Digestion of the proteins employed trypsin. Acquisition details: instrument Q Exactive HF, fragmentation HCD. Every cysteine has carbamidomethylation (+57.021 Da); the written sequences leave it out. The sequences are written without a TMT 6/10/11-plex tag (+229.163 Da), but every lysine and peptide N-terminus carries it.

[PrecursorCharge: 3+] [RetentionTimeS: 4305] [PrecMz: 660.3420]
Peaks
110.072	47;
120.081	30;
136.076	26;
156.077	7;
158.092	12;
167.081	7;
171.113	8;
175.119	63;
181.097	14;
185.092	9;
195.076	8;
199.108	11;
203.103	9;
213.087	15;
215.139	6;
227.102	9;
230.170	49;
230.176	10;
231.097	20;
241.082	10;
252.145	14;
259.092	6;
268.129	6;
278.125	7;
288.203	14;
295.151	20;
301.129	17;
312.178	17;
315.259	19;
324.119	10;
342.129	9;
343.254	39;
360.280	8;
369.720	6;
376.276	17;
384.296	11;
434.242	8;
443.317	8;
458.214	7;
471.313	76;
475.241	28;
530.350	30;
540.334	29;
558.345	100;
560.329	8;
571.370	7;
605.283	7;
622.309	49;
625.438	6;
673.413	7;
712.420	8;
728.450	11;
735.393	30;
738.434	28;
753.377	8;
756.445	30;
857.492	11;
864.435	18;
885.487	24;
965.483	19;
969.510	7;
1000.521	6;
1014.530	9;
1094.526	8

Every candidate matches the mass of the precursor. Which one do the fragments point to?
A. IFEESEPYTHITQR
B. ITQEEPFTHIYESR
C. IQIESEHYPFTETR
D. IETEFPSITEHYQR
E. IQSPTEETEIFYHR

E (IQSPTEETEIFYHR).

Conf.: 99%
Assigned peaks:
imm. H: 110.072
imm. F: 120.081
imm. Y: 136.076
y1-NH3: 158.092
SP-H2O internal: 167.081
PT-CO internal: 171.113
y1: 175.119
PT-H2O internal: 181.097
SP internal: 185.092
PT internal: 199.108
TE-CO internal: 203.103
TE-H2O internal: 213.087
intact tag: 230.170
TE internal: 231.097
EE-H2O internal: 241.082
EE internal: 259.092
y2-NH3: 295.151
YH internal: 301.129
y2: 312.178
a1: 315.259
b1: 343.254
a2: 443.317
y3-NH3: 458.214
b2: 471.313
y3: 475.241
a3: 530.350
b3-H2O: 540.334
b3: 558.345
y4-NH3: 605.283
y4: 622.309
a5: 728.450
y5: 735.393
b5-H2O: 738.434
b5: 756.445
a6: 857.492
y6: 864.435
b6: 885.487
y7: 965.483
b7: 1014.530
y8: 1094.526